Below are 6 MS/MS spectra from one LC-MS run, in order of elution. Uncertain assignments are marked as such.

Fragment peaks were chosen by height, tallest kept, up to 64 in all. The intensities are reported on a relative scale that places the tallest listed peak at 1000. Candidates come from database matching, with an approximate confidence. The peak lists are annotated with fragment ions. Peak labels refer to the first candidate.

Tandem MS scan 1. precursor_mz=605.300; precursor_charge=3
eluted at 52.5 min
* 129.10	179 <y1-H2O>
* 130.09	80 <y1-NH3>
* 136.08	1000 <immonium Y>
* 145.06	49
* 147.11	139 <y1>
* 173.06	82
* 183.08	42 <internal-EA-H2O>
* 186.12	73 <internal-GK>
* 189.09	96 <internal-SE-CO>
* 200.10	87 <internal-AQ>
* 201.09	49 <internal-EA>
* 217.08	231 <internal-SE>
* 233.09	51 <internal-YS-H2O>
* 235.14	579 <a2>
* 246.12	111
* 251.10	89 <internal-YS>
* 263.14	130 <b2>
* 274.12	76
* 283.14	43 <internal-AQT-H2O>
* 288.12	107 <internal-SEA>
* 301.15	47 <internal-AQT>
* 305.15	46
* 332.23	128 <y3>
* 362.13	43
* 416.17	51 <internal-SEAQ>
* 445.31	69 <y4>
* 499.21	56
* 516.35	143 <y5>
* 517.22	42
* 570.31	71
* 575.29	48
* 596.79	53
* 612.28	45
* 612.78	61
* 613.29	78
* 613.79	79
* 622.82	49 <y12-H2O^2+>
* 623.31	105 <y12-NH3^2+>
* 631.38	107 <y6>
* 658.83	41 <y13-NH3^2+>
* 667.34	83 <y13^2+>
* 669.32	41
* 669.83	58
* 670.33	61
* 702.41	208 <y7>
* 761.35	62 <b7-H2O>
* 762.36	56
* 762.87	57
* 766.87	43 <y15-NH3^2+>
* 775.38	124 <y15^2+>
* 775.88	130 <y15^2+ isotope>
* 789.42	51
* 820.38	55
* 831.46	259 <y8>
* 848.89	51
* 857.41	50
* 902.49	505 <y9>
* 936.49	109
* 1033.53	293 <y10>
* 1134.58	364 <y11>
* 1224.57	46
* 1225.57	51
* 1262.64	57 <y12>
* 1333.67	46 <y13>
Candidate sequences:
- VYSEAQTMAEADALGKK picked at isotope +2	0.99

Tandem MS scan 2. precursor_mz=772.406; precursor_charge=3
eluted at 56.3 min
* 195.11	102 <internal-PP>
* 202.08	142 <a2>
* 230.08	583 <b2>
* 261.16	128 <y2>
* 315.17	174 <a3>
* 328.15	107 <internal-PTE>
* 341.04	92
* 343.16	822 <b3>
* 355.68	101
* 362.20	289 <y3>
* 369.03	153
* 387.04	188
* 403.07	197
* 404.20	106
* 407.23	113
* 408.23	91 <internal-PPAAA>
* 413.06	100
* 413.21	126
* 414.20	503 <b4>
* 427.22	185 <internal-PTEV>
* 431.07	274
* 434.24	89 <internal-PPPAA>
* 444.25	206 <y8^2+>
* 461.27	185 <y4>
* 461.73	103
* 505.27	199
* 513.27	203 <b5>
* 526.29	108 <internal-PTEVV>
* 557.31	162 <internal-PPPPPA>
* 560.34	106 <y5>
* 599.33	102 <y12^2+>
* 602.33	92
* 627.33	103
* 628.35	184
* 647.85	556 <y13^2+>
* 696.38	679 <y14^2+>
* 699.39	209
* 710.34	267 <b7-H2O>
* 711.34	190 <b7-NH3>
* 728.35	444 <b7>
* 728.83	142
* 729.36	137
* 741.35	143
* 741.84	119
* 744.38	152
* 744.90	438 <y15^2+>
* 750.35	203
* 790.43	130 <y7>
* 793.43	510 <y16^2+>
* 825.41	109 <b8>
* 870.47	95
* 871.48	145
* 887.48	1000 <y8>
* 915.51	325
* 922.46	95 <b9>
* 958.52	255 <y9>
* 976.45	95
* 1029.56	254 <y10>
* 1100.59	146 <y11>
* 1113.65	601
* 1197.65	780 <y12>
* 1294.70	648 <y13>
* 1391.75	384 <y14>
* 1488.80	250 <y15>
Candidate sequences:
- NDIAVNTPPPPPAAAPTEVVTNK picked at isotope +2	0.99

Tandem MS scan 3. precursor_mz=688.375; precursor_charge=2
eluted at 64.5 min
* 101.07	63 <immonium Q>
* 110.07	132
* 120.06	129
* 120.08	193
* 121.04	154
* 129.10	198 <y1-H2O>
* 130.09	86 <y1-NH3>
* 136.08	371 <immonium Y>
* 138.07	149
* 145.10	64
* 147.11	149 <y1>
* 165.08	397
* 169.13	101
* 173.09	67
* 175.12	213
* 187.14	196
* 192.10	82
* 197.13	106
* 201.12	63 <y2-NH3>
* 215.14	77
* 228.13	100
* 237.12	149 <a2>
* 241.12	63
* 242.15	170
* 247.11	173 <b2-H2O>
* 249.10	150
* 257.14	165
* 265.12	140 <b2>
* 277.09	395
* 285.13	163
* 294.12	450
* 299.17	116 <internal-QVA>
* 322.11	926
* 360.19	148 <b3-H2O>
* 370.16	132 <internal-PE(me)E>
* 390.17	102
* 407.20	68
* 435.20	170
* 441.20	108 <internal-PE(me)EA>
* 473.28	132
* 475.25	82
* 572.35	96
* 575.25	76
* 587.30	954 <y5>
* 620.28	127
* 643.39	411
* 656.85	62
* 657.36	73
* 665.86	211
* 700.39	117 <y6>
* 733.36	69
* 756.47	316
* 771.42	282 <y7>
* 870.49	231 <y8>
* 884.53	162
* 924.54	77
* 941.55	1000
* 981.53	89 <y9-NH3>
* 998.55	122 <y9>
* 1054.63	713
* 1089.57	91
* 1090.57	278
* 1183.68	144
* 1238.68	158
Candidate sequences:
- YTIQVAIPE(me)EAK	0.45
- YTIQVAIPEE(me)AK	0.45
Same sequence; the site is what is uncertain.

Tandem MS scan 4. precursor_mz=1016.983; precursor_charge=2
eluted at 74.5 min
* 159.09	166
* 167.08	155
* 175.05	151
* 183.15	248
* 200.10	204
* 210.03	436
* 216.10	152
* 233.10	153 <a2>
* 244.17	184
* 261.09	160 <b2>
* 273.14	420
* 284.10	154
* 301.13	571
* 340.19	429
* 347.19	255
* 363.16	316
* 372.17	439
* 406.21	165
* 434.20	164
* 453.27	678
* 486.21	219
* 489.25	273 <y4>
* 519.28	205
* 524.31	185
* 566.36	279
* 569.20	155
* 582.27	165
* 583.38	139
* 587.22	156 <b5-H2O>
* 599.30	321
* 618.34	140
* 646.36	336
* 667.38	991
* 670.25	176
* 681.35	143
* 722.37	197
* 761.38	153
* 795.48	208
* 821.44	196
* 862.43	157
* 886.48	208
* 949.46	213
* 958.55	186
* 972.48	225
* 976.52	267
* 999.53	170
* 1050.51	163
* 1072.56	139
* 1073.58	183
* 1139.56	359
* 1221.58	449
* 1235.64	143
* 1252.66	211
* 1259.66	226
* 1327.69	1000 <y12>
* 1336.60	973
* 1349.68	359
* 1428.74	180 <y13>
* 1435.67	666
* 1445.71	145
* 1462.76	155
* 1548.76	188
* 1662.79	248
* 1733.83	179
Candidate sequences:
- EMENTTPDLELATVHYLG	0.60

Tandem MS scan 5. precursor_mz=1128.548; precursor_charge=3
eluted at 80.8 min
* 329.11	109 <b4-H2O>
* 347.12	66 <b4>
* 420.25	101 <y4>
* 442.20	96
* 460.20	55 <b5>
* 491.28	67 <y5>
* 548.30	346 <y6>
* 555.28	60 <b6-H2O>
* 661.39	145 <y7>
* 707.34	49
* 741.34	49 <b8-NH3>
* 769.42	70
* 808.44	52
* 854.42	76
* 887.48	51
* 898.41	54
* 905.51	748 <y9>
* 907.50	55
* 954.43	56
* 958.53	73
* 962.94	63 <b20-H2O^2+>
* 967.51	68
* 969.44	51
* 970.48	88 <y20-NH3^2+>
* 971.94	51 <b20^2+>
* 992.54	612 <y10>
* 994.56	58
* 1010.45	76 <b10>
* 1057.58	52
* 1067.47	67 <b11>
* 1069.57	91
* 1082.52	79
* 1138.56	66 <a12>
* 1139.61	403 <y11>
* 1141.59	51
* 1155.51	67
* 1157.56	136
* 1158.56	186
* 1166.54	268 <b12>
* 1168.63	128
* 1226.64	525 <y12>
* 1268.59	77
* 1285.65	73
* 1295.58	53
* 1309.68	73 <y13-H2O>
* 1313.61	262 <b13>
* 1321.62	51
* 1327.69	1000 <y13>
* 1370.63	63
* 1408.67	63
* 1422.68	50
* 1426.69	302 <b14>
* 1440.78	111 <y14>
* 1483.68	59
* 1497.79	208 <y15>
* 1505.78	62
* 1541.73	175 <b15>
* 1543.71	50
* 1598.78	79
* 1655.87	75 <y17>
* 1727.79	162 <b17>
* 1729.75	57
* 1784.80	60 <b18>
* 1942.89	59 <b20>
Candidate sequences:
- SDGSILANDHGVFIDGEGTGITSFSPFIGATTAK picked at isotope +1	0.99

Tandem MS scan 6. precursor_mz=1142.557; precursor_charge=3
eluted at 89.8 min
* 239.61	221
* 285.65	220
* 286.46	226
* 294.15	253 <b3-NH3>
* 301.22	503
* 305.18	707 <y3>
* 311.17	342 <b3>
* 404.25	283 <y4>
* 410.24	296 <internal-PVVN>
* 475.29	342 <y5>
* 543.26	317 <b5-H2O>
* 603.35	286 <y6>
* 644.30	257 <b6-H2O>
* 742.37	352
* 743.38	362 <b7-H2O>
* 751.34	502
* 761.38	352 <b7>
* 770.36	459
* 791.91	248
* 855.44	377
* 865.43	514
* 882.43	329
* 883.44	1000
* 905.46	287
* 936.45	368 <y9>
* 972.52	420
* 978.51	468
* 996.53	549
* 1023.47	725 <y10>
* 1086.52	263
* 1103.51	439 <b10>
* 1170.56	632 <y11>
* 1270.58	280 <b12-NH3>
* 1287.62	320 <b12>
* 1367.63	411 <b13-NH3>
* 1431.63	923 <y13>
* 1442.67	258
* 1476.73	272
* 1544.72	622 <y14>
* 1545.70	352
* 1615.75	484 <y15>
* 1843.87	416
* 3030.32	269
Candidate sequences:
- NPVSYTVNNNPSPVVNIALNM(ox)FSSDMQAVTGK picked at isotope +1	0.90

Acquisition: The analysed material came from Segatella baroniae B14. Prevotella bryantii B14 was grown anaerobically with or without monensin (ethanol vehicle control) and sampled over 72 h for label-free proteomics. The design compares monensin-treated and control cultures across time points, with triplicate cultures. Experimental condition: strain: B14; material: cells; medium: M2-B. The protease here was trypsin. The fragmentation method was HCD, and the measurements were made on Q Exactive HF.